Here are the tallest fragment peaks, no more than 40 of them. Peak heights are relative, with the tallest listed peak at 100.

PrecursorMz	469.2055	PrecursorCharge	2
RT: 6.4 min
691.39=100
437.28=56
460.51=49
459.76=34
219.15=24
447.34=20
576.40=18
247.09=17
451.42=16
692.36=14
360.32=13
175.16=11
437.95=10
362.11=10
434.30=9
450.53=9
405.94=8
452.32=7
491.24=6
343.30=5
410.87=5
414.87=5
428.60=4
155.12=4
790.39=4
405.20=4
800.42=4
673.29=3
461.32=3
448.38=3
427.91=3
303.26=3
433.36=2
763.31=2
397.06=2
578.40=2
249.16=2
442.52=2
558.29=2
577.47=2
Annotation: y1 +R at 175.16, y2 +Q at 303.26, y3 +G at 360.32, y4 +S at 447.34, y5 +E at 576.40, y6 +D at 691.39, y7 +V at 790.39, b2 +M[Oxidation]V at 247.09, b3 +D at 362.11, b4 +E at 491.24, b5 +S at 578.40, b7 +GQ at 763.31, y3-NH3 at 343.30, y5-H2O at 558.29, y6-H2O at 673.29, a2 at 219.15, precursor-H2O^2 at 460.51, y4 iso1 at 448.38, y5 iso1 at 577.47, y6 iso1 at 692.36
Best candidate: M[Oxidation]VDESGQR
Estimated confidence: 99%
Mods: oxidation on M1 | Chemical formula: C35H60N12O16S | Theoretical neutral mass: 936.3971 Da | Precursor mass error: -0.7 ppm | Explained intensity: 62% | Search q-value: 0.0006 | Protein: Saccharopine dehydrogenase (NAD(+), L-glutamate-forming) (A0A8W8LL21) | Species: Magallana gigas

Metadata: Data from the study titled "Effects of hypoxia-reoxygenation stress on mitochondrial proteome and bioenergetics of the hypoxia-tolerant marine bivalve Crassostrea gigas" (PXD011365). Source species: Magallana gigas. The sample: material: gill mitochondria. Cleavage enzyme: trypsin. Frag. method: CID. The fragment scans are low resolution (about ±0.5 m/z).